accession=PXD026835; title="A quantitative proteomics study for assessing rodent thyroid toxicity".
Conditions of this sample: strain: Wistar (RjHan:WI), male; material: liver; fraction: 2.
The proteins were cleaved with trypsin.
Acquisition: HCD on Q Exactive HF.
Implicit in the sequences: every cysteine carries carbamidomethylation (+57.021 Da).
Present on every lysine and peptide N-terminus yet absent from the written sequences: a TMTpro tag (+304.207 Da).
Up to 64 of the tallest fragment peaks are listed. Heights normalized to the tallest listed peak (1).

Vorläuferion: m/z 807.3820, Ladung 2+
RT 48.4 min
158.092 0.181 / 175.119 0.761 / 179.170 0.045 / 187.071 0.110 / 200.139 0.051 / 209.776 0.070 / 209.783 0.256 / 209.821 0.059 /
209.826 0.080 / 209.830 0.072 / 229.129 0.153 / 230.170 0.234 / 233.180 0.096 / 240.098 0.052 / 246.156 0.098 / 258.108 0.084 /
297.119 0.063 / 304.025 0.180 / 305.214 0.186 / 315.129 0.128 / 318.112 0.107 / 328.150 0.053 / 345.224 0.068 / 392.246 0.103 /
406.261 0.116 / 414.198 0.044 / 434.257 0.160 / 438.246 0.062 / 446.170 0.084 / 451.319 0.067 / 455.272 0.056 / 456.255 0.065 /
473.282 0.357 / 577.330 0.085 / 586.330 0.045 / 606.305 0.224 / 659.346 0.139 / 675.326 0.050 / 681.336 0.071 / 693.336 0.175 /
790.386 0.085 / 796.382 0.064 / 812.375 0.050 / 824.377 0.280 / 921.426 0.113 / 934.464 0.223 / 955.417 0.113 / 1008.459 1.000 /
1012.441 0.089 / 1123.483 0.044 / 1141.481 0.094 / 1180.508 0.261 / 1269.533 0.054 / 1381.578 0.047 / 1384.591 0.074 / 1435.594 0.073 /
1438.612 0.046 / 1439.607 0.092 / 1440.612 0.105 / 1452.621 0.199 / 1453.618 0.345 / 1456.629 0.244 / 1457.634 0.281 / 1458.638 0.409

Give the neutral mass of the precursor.
Multiplying (m/z − 1.00728) by 2 gives a neutral mass of 1612.749 Da.

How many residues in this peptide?
Its length is 12 residues.

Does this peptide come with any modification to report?
Nope.

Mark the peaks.
158.092 (y_1-NH3+); 175.119 (y_1+); 187.071 (internal GE); 229.129 (y_2-NH3+); 240.098 (internal EQ-H2O); 246.156 (y_2+); 258.108 (internal EQ); 297.119 (internal GEQ-H2O); 305.214 (whole tag); 315.129 (internal GEQ); 318.112 (internal MGE); 345.224 (y_3+); 406.261 (a_1+); 414.198 (internal GEQV); 434.257 (b_1+); 446.170 (internal MGEQ); 455.272 (y_4-H2O+); 456.255 (y_4-NH3+); 473.282 (y_4+); 606.305 (b_3+); 659.346 (y_6+); 675.326 (b_4-H2O+); 693.336 (b_4+); 790.386 (y_7+); 796.382 (a_5+); 824.377 (b_5+); 921.426 (y_8+); 955.417 (b_6+); 1008.459 (y_9+); 1012.441 (b_7+); 1123.483 (y_10+); 1141.481 (b_8+); 1180.508 (y_11+); 1269.533 (b_9+)

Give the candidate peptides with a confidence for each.
EGDSMMGEQVAR
Posterior probability: 99%

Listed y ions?
y1, y2, y3, y4, y6, y7, y8, y9, y10 and y11.

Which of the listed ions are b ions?
b1, b3, b4, b5, b6, b7, b8 and b9.

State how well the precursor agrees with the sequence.
Error in ppm: -1.0 (calculated m/z 807.3828).

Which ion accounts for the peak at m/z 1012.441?
Peak at m/z 1012.441, assigned b_7+: the first 7 residues (EGDSMMG), charge 1+.